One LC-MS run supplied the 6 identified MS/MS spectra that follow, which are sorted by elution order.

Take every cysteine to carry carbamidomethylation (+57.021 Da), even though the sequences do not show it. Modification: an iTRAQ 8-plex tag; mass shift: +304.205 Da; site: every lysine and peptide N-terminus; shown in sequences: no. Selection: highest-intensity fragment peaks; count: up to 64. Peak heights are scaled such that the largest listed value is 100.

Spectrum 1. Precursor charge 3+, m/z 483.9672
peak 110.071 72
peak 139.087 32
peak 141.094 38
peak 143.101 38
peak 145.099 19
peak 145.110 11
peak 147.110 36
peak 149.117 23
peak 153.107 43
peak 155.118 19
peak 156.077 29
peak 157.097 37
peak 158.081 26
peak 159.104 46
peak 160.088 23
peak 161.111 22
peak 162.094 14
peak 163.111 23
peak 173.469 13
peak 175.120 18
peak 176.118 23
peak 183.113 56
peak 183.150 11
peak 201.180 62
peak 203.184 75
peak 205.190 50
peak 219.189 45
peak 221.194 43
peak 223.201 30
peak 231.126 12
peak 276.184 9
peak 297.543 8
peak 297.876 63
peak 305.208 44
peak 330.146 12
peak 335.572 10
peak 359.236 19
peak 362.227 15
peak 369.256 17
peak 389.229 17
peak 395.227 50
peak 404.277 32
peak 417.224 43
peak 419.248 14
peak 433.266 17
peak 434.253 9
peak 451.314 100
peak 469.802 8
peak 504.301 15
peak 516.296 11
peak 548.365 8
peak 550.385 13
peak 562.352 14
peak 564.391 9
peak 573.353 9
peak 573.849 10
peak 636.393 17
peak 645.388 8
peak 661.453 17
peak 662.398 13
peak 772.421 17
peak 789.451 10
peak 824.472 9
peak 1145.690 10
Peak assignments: 451.31 = y1, 564.39 = y2, 661.45 = y3, 404.28 = b1, 789.45 = b4, 395.23 = b4++, 772.42 = b4-NH3, 305.21 = tag ion
Leading candidate: VNRDPIK
How sure: probable, 90%

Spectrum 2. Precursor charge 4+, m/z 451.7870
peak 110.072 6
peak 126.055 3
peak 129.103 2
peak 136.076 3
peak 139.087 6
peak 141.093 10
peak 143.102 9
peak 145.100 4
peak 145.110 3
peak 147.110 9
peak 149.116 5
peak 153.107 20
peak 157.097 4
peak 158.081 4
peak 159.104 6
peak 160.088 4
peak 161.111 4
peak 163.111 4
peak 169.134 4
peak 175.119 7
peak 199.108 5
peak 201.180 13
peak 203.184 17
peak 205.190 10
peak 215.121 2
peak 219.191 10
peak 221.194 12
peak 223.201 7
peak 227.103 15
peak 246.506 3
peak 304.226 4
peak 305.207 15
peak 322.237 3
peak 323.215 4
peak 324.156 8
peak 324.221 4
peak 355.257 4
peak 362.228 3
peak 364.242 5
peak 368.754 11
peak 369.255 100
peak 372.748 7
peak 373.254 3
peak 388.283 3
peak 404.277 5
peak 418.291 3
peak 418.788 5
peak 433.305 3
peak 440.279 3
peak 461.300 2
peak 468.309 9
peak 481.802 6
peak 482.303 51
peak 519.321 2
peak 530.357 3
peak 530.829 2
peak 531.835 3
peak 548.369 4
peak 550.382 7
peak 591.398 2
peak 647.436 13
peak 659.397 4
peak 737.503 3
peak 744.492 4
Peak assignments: 550.38 = y2, 647.44 = y3, 324.22 = y3++, 744.49 = y4, 372.75 = y4++, 737.50 = b1, 369.26 = b1++, 482.30 = b3++, 530.83 = b4++, 433.31 = y1-H2O, 324.16 = int PEP
Leading candidate: KPEPPPVK
How sure: probable, 90%

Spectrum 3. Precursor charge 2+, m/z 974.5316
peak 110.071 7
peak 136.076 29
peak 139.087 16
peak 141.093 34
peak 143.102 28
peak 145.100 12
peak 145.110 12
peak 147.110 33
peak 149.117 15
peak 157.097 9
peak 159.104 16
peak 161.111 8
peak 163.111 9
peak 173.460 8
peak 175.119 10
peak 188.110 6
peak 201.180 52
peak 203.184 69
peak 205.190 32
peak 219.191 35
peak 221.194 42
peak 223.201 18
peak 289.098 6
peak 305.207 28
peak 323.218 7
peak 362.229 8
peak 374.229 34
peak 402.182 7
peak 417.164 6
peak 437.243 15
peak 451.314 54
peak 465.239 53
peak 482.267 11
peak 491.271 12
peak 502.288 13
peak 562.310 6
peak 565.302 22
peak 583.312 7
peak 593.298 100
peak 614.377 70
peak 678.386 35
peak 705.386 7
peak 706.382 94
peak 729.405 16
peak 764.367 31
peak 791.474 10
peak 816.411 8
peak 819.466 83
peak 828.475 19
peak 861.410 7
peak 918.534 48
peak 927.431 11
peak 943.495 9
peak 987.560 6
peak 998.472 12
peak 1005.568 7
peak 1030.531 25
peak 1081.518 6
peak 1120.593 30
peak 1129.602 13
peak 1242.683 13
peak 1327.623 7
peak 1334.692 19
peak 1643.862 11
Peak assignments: 451.31 = y1, 614.38 = y2, 729.41 = y3, 828.48 = y4, 943.50 = y5, 1030.53 = y6, 1129.60 = y7, 565.30 = y7++, 1242.68 = y8, 678.39 = y9++, 465.24 = b1, 593.30 = b2, 706.38 = b3, 819.47 = b4, 918.53 = b5, 1005.57 = b6, 1120.59 = b7, 1334.69 = b9, 987.56 = b6-H2O, 437.24 = a1, 791.47 = a4, 136.08 = imm(Y)
Leading candidate: CQILVSDVDYK
How sure: secure, 99%

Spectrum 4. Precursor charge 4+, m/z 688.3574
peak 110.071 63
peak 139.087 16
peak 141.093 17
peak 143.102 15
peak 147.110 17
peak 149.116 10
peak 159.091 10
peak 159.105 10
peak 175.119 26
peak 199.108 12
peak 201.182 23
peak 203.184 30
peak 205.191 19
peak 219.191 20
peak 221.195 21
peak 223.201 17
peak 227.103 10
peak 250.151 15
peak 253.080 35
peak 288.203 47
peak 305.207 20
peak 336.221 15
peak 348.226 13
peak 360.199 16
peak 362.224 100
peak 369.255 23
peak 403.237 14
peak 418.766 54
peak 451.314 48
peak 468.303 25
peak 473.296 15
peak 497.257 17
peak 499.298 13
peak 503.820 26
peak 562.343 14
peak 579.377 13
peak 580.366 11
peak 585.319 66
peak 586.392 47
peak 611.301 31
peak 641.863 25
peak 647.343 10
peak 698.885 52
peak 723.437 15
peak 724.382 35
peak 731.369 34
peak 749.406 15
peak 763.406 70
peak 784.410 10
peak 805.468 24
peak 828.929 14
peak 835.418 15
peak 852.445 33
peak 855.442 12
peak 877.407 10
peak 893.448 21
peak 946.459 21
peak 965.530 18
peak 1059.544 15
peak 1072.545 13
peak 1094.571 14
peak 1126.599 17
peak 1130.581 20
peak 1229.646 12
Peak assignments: 175.12 = y1, 360.20 = y3, 497.26 = y4, 611.30 = y5, 724.38 = y6, 852.45 = y7, 965.53 = y8, 1094.57 = y9, 877.41 = y15++, 369.26 = b1++, 499.30 = b3++, 585.32 = b5++, 641.86 = b6++, 698.89 = b7++, 763.41 = b8++, 828.93 = b9++, 893.45 = b10++, 835.42 = y7-NH3, 110.07 = imm(H)
Leading candidate: KMEGDLNEMEIQLNHANR
How sure: secure, 99%

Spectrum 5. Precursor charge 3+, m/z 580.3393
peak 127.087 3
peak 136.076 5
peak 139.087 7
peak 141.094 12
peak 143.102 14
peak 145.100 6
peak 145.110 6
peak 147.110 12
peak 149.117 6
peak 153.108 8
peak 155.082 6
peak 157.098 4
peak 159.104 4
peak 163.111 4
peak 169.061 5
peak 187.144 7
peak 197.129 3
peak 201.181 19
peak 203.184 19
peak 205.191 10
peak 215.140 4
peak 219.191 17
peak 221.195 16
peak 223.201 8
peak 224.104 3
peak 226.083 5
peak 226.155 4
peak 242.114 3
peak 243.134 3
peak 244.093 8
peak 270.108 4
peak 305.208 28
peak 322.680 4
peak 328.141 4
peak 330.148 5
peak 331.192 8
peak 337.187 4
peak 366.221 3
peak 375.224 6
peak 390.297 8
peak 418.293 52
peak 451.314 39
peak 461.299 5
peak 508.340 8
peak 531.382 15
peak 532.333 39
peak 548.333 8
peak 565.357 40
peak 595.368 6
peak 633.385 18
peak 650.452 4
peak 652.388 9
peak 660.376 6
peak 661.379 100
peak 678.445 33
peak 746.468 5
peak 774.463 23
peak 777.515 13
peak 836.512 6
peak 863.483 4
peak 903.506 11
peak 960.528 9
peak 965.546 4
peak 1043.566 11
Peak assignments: 451.31 = y1, 565.36 = y2, 678.45 = y3, 836.51 = y5, 965.55 = y6, 418.29 = b1, 532.33 = b2, 661.38 = b3, 774.46 = b4, 903.51 = b5, 960.53 = b6, 548.33 = y2-NH3, 1043.57 = b7-H2O, 390.30 = a1, 633.39 = a3, 746.47 = a4, 187.14 = int TL-CO, 197.13 = int TL-H2O, 215.14 = int TL, 226.08 = int NE-H2O, 243.13 = int EI, 244.09 = int NE
Leading candidate: LNEIEGTLNK
How sure: secure, 99%

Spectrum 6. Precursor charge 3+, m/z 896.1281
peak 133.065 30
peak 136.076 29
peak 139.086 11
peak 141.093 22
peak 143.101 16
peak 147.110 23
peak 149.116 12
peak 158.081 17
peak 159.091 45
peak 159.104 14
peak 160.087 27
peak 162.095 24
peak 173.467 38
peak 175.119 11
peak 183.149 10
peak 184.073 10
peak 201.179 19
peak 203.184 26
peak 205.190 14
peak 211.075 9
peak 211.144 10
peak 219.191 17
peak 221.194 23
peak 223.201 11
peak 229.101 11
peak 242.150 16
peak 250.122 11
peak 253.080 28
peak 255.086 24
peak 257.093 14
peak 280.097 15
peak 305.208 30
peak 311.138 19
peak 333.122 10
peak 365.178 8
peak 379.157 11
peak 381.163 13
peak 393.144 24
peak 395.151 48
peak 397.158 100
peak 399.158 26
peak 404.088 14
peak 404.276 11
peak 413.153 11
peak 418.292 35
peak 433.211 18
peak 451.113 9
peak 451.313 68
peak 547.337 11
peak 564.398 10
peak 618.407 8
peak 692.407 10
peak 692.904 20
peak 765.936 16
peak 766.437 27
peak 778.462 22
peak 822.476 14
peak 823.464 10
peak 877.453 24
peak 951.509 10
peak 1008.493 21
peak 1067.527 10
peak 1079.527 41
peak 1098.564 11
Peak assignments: 451.31 = y1, 778.46 = y4, 1067.53 = y6, 418.29 = b1, 877.45 = b6, 1008.49 = b7, 1079.53 = b8, 159.09 = imm(W)
Leading candidate: IGGSEEMAWLQICEPTEK
How sure: probable, 90%

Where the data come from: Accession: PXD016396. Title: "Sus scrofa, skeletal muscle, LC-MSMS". Organism: Sus scrofa domesticus. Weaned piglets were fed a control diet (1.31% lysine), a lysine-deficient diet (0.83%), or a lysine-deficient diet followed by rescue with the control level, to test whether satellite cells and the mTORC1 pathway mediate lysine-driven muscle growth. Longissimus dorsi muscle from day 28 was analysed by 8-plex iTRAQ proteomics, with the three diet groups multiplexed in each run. Recorded for this sample: run type: fraction series; strain: Duroc x Landrace x Large White crossbred; material: longissimus dorsi skeletal muscle; multiplexed diets: control (1.31% lysine), lysine deficiency (0.83% lysine), lysine rescue, pooled reference; fraction: 12. Digestion: trypsin. Mass spectrometer: Orbitrap Fusion. Fragmentation method: HCD.